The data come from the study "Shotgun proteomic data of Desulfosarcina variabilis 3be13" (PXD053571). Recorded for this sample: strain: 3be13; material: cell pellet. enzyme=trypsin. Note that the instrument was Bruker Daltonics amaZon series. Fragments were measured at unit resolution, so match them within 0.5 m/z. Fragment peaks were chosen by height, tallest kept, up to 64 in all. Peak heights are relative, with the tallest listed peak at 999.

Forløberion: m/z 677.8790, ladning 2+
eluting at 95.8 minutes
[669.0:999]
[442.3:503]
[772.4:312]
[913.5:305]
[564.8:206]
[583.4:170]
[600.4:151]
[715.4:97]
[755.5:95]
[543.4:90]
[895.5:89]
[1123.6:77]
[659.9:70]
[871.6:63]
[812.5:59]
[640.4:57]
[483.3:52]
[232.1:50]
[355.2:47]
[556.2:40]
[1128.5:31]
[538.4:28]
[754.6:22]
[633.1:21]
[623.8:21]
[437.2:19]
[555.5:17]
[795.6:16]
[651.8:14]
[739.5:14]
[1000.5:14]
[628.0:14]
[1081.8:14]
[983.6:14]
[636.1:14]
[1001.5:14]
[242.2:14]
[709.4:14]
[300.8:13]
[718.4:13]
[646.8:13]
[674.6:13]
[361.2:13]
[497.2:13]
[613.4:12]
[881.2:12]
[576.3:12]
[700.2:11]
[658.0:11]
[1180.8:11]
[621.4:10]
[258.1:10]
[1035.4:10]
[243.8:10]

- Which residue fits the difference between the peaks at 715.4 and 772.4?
  The distance between the peaks is 57.0, which fits the residue mass of glycine (G), 57.0.

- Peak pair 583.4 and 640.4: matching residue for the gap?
  Between the peaks lies a gap of 57.0, matching glycine (G), for which the residue mass is 57.0.

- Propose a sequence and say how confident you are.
  LLQEVGDGTPLGR
How sure: 0.99
Next best: -

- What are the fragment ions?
  y(2) 232.1
b(3) 355.2
y(4) 442.3
y(5) 543.4
y(11)++ 564.8
b(5) 583.4
y(6) 600.4
b(6) 640.4
precursor-H2O++ 669.0
y(7) 715.4
b(7) 755.5
y(8) 772.4
b(8) 812.5
y(9) 871.6
b(9)-H2O 895.5
b(9) 913.5
b(11) 1123.6
y(11) 1128.5

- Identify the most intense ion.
  m/z 669.0 = precursor-H2O++; the whole peptide after loss of water.

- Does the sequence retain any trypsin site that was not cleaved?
  None.

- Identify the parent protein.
  Aldehyde ferredoxin oxidoreductase (DSCO28_35380, A0A5K7ZRY9, Desulfosarcina ovata), residues 383 to 395; number of other genes with the same peptide: 1.

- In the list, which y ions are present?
  y2, y4, y5, y6, y7, y8, y9 and y11.